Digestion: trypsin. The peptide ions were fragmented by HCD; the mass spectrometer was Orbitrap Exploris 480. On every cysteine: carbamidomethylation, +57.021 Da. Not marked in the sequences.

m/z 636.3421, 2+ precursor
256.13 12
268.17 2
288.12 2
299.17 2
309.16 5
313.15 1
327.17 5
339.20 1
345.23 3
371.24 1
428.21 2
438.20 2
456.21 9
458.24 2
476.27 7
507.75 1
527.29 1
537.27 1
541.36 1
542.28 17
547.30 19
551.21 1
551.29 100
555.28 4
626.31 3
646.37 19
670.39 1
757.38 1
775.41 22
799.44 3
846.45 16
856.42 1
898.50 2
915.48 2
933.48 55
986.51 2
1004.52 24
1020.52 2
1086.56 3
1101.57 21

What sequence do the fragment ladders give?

The precursor sits at m/z 636.3421 with charge 2+, so the neutral mass is 1270.670 Da.

y fragments, read from the C-terminus, starting with one water and one proton (19.018):
y? 345.23: +326.21 = an unresolved gap
y? 476.27: +131.04 = M
y? 547.30: +71.03 = A
y? 646.37: +99.07 = V
y? 775.41: +129.04 = E
y? 846.45: +71.04 = A
y? 933.48: +87.03 = S
y? 1004.52: +71.04 = A
y? 1101.57: +97.05 = P
From the end of the y ladder to the whole peptide (MH+): 170.11 = maybe A + V, or G + L/I; order not shown

Reading the b ions from the N-terminus, with a proton (1.007) as the start:
b? 268.17: +267.16 = an unresolved gap
b? 339.20: +71.03 = A
b? 626.31: +287.11 = maybe T + W; order not shown

The steps fix {170.11}PASAEVAM{326.21}, where a mass stands for residues that they leave open.

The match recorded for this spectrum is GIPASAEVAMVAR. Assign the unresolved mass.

The gap of 170.11 is GI, calculated 170.106.
The gap of 326.21 is VAR, calculated 326.207.
Its calculated mass is 1270.670 Da, and the precursor gives 1270.670.

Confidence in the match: confident
Peak labels: 256.13: int PAS, 268.17: b(3), 288.12: int SAE, 327.17: int PASA, 339.20: b(4), 345.23: y(3), 456.21: int PASAE, 458.24: y(9)-H2O(2+), 476.27: y(4), 542.28: y(11)-H2O(2+), 547.30: y(5), 551.29: y(11)(2+), 555.28: int PASAEV, 626.31: b(7), 646.37: y(6), 775.41: y(7), 846.45: y(8), 915.48: y(9)-H2O, 933.48: y(9), 986.51: y(10)-H2O, 1004.52: y(10), 1101.57: y(11)